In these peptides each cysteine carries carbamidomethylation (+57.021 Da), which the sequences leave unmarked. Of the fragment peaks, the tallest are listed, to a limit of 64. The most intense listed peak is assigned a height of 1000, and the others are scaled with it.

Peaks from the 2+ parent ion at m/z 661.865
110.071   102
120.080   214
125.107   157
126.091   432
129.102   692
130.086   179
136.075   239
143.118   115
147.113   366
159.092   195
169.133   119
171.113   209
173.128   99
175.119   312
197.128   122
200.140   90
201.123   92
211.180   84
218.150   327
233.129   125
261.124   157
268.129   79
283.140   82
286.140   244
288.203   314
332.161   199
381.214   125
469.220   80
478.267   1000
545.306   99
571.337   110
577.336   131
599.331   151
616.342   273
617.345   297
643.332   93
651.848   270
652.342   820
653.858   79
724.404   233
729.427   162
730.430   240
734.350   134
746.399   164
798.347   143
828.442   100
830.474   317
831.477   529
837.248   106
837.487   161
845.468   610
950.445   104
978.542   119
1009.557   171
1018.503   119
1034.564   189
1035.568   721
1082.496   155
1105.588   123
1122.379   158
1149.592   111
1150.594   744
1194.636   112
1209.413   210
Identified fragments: y1+ (147.113); y2+ (218.150); y3+ (381.214); y4+ (478.267); y5+ (577.336); y6+ (724.404); y7+ (837.487); y10+ (1194.636); b5+ (599.331); b6+ (746.399); b7+ (845.468); b9+ (1105.588); y1-H2O+ (129.102); y1-NH3+ (130.086); y2-H2O+ (200.140); y2-NH3+ (201.123); b3-NH3+ (283.140); b4-NH3+ (469.220); b7-NH3+ (828.442); a5+ (571.337); int(PYA) (332.161); Imm-F (120.080); Imm-Y (136.075); Imm-W (159.092)
Top hit: KGNWIFVPYAK - confident, 99%
Modified residues: none | Matched intensity: 39% | Backbone bonds with an ion: 8 of 10 | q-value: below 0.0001 | Observed mass: 1321.715 Da

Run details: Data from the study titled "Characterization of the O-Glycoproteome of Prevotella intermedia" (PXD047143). The biological material was derived from Prevotella intermedia ATCC 25611 = DSM 20706. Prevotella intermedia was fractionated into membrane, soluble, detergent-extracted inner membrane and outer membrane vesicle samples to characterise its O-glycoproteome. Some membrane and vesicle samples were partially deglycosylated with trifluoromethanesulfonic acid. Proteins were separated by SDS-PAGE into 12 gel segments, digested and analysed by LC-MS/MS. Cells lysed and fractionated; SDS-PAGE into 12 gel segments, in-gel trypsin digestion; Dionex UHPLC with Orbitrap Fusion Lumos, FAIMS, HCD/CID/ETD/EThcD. Recorded for this sample: strain: ATCC 25611. The digestion used trypsin. Acquisition instrument: Orbitrap Fusion Lumos.